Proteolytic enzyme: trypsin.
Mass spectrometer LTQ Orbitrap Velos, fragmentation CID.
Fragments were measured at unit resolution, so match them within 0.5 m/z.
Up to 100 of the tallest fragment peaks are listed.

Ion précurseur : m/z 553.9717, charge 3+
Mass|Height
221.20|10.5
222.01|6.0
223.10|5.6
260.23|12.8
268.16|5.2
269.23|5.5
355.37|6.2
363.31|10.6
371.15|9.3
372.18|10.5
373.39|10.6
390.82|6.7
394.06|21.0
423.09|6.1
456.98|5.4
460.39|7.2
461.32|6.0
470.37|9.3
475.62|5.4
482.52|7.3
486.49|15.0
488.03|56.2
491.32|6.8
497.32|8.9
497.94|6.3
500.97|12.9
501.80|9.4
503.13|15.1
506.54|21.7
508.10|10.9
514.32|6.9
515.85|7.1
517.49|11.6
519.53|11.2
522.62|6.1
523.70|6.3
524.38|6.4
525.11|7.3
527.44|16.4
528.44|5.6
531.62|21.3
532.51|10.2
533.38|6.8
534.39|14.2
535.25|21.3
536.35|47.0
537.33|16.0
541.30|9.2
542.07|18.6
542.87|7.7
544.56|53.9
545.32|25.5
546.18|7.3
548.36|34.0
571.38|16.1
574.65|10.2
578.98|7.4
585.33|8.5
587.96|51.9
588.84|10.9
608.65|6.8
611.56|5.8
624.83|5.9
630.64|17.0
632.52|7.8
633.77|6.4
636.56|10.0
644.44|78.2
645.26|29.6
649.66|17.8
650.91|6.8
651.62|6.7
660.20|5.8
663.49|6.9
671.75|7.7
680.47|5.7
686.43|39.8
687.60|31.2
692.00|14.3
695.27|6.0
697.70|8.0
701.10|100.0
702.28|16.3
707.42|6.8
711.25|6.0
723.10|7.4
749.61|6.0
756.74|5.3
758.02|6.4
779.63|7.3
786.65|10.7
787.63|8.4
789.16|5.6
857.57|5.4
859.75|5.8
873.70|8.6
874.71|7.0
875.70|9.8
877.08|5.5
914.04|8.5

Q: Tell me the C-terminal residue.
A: K = lysine.

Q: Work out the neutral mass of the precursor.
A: 1658.893 Da, from (m/z − 1.00728) × 3.

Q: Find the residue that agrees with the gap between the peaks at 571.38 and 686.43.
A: The spacing comes out at 115.05. That corresponds to aspartate (D), residue mass 115.03.

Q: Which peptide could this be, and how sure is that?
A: RVVSEDTSHYILIK
Match confidence: 99%

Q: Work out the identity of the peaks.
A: 260.23 = y2; 373.39 = y3; 394.06 = y6++ or b7++; 486.49 = y4; 488.03 = y8++; 506.54 = b9++; 548.36 = parent-H2O+++; 571.38 = b5; 587.96 = b10++; 644.44 = b11++; 649.66 = y5; 686.43 = b6; 701.10 = b12++; 786.65 = y6; 873.70 = y7